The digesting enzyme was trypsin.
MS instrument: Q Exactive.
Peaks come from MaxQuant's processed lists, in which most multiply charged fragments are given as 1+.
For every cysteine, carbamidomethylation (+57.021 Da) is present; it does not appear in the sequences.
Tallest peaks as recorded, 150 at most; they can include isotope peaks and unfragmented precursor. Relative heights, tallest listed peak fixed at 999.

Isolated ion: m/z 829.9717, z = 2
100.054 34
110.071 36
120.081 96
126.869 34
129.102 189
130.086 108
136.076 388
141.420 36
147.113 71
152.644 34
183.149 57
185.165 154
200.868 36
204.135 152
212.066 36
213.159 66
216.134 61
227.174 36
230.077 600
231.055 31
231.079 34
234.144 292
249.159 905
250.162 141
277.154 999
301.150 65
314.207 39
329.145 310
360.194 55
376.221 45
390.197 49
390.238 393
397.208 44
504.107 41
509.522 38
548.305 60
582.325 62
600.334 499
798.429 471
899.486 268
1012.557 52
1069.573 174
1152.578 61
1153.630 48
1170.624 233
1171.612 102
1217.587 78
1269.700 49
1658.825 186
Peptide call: YILVTGITPTPLGEGK, probability 0.99
PTMs: none
Chemical formula: C77H127N17O23
Intensity explained: 69%
Neutral mass: 1657.929 Da
Stretches of unproven order: Y1-I2, P9-T10, P11-L12, G13-E14
Assignments: 147.113 is y1+, 204.135 is y2+, 390.197 is y4+, 600.334 is y6+, 798.429 is y8+, 899.486 is y9+, 1012.557 is y10+, 1069.573 is y11+, 1170.624 is y12+, 1269.700 is y13+, 277.154 is b2+, 390.238 is b3+, 129.102 is y1-H2O+, 130.086 is y1-NH3+, 582.325 is y6-H2O+, 1153.630 is y12-NH3+, 249.159 is a2+, 185.165 is internal LV-CO, 213.159 is internal LV, 227.174 is internal IL, 314.207 is internal LVT, 397.208 is internal TPTP, 136.076 is immonium Y, 250.162 is a2+ 13C